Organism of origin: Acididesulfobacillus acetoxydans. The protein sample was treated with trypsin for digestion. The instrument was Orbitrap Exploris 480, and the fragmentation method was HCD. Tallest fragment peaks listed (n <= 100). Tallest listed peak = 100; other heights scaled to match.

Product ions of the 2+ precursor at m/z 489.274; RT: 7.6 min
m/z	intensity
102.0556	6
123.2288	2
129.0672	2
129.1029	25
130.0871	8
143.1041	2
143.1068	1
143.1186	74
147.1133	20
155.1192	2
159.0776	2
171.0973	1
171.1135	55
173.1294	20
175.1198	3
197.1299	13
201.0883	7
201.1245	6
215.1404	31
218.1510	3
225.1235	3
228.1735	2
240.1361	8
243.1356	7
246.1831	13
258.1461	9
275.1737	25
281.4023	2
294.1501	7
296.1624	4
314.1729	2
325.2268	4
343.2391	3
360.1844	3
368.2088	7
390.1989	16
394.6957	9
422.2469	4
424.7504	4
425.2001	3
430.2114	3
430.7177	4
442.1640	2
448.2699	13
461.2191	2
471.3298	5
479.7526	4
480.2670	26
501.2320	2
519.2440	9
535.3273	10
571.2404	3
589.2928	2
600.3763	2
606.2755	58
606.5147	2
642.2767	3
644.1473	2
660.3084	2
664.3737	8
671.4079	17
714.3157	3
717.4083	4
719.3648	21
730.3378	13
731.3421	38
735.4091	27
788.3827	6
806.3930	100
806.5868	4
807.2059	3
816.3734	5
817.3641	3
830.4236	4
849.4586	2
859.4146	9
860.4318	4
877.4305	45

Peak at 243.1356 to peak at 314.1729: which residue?
The residue mass of alanine (A) is 71.0371, which matches the gap of 71.0373.

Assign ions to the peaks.
147.1133: y1 +K; 294.1501: y2 +M(+15.99); 422.2469: y3 +K; 535.3273: y4 +L; 664.3737: y5 +E; 735.4091: y6 +A; 368.2088: y6++; 424.7504: y7++ +I; 243.1356: b2 +EI; 314.1729: b3 +A; 129.1029: y1-H2O; 130.0871: y1-NH3; 471.3298: y4-CH4SO; 600.3763: y5-CH4SO; 671.4079: y6-CH4SO; 717.4083: y6-H2O; 225.1235: b2-H2O; 296.1624: b3-H2O; 425.2001: b4-H2O; 102.0556: a1; 215.1404: a2; 480.2670: precursor-H2O++

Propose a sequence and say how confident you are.
EIAELKM(+15.99)K, confident, 99%
Likely co-fragmented peptide: VASLSEDGAK (2+, m/z 488.75): 171.1135: b2; 218.1510: y2; 258.1461: b3; 275.1737: y3; 390.1989: y4; 519.2440: y5; 606.2755: y6; 719.3648: y7; 806.3930: y8; 877.4305: y9